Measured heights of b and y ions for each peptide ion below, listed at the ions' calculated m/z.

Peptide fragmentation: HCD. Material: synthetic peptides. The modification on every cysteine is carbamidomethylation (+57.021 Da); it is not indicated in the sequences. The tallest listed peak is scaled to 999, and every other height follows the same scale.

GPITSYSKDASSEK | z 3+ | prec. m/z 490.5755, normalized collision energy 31
147.113	130	y1+
155.081	480	b2+
268.166	60	b3+
276.155	20	y2+
363.187	30	y3+
369.213	30	b4+
382.693	30	y7++
426.209	70	y8++
450.219	50	y4+
507.741	160	y9++
521.257	90	y5+
551.257	360	y10++
601.780	999	y11++
636.284	180	y6+
658.322	539	y12++
706.849	10	y13++
764.378	90	y7+
851.411	190	y8+
1014.474	90	y9+
1101.506	100	y10+
1202.554	30	y11+

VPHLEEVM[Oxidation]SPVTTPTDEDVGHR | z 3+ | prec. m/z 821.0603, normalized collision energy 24
175.119	32	y1+
197.128	64	b2+
369.199	32	y3+
468.268	64	y4+
513.236	677	y9++
519.750	97	b9++
563.760	161	y10++
568.276	97	b10++
614.284	129	y11++
617.810	97	b11++
668.334	97	b12++
712.337	193	y6+
718.858	64	b13++
755.860	64	y14++
804.425	64	b7+
827.364	64	y7+
928.412	64	y8+
951.460	129	b8+
1025.465	999	y9+
1038.492	226	b9+
1126.512	193	y10+
1133.026	32	y20++
1135.545	32	b10+
1227.560	258	y11+
1234.614	129	b11+
1335.661	32	b12+
1436.709	64	b13+

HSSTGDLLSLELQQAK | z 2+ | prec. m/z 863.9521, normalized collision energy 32
147.113	150	y1+
218.150	190	y2+
225.098	999	b2+
312.130	80	b3+
346.208	220	y3+
406.201	20	b8++
413.178	70	b4+
449.717	30	b9++
470.199	40	b5+
474.267	190	y4+
506.259	30	b10++
570.780	120	b11++
585.226	250	b6+
587.351	270	y5+
627.322	20	b12++
698.310	190	b7+
716.394	200	y6+
755.381	40	b14++
790.899	40	b15++
795.423	20	y15++
811.394	270	b8+
829.478	150	y7+
898.427	150	b9+
916.510	430	y8+
1011.511	110	b10+
1029.594	210	y9+
1140.553	310	b11+
1142.678	180	y10+
1253.637	160	b12+
1257.705	60	y11+
1314.726	120	y12+
1381.696	130	b13+
1415.774	130	y13+
1502.806	370	y14+
1509.754	60	b14+
1580.792	40	b15+
1589.838	240	y15+

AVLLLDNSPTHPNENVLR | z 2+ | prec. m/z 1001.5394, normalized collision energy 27
175.119	200	y1+
284.197	400	b3+
397.281	300	b4+
510.365	100	b5+
689.347	300	y12++
746.861	100	y13++
803.403	200	y14++
826.467	200	b8+
841.453	999	y7+
859.945	200	y15++
916.487	200	y16++
978.512	200	y8+
1161.626	300	b11+
1176.612	599	y10+
1263.644	200	y11+
1377.687	200	y12+
1492.714	300	y13+
1605.798	100	y14+

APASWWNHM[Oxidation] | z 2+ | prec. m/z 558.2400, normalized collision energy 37
166.053	210	y1+
169.097	999	b2+
240.134	150	b3+
303.112	639	y2+
417.155	290	y3+
513.246	20	b5+
522.721	70	y8++
603.234	240	y4+
789.314	120	y5+
876.346	240	y6+
947.383	200	y7+
1044.436	20	y8+